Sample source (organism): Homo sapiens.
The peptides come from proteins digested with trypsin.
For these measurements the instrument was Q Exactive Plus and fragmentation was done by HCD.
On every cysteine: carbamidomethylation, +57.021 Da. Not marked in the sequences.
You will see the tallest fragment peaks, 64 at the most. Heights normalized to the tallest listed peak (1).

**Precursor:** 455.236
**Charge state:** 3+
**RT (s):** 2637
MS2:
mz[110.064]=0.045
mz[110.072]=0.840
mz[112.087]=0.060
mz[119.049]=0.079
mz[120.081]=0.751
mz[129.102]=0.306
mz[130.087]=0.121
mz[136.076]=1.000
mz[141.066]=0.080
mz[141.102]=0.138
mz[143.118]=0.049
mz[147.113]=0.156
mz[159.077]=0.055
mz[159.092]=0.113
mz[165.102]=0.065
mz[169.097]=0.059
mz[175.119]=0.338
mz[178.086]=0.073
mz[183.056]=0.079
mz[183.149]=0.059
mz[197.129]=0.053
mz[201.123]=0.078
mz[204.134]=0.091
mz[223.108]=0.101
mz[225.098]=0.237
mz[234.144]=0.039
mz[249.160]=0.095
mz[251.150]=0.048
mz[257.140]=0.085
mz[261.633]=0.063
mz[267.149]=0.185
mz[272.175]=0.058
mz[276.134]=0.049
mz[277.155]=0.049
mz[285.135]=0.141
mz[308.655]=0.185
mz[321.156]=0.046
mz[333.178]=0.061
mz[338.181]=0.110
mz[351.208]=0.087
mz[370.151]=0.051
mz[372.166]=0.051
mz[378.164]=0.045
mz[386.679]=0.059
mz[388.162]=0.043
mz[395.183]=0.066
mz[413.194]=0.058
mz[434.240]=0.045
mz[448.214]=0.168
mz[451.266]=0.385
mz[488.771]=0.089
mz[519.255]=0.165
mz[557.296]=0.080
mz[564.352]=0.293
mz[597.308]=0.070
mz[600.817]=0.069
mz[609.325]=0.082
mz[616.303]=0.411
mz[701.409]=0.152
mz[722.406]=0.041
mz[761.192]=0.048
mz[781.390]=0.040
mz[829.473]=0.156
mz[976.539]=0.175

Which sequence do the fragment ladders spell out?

Precursor m/z 455.236 at 3+ works out to 1362.686 Da neutral mass.

The y series goes from the C-terminus, and its starting value is water plus a proton (19.018):
y1 175.119: +156.101 = R
y2 338.181: +163.062 = Y
y3 451.266: +113.085 = L/I
y4 564.352: +113.086 = L/I
y5 701.409: +137.057 = H
y6 829.473: +128.064 = Q
y7 976.539: +147.066 = F
Last y ion to whole peptide (MH+): 387.15 = a stretch of undetermined residues

Result: <387.15>FQHLLYR, incomplete where a mass is shown. Any L could be I.

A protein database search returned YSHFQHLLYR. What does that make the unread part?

387.15 Da is YSH, whose residues add up to 387.154.
Total: 1362.683 Da calculated, 1362.686 Da from the precursor.

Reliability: confident, 99%
Explained peaks:
110.072: imm. H
112.087: imm. R-NH3
120.081: imm. F
136.076: imm. Y
175.119: y1
223.108: a2
225.098: int SH
249.160: int LY-CO
251.150: int HL
257.140: int HF-CO
276.134: int FQ
277.155: int LY
285.135: int HF
321.156: y2-NH3
338.181: y2
351.208: y5++
370.151: b3-H2O
372.166: int SHF
388.162: b3
413.194: int HFQ
434.240: y3-NH3
448.214: b7-H2O++
451.266: y3
488.771: y7++
557.296: y8++
564.352: y4
600.817: y9++
701.409: y5
829.473: y6
976.539: y7